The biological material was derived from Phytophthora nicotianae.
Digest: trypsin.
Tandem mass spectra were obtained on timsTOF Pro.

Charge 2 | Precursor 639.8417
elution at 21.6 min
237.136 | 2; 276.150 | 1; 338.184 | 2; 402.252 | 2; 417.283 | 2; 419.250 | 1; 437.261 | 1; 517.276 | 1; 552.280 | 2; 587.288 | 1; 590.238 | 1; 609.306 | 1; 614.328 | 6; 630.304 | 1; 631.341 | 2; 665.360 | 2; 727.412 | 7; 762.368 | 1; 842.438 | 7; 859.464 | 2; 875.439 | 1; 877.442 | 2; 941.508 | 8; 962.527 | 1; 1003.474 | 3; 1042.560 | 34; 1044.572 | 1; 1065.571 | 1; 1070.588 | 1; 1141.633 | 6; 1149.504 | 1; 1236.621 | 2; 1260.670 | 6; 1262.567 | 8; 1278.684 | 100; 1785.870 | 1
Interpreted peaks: 402.25: y4; 517.28: y5; 614.33: y6; 727.41: y7; 842.44: y8; 941.51: y9; 1042.56: y10; 1141.63: y11; 237.14: b2; 338.18: b3; 552.28: b5; 665.36: b6; 877.44: b8; 631.34: prec-NH3^2+; 1278.68: prec
What it could be: {"HVTVDLPDVAGR": "confident, 99%"}
Formula: C55H91N17O18; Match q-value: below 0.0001; Neutral mass: 1277.669 Da; Residues the ladder does not order: V9-R12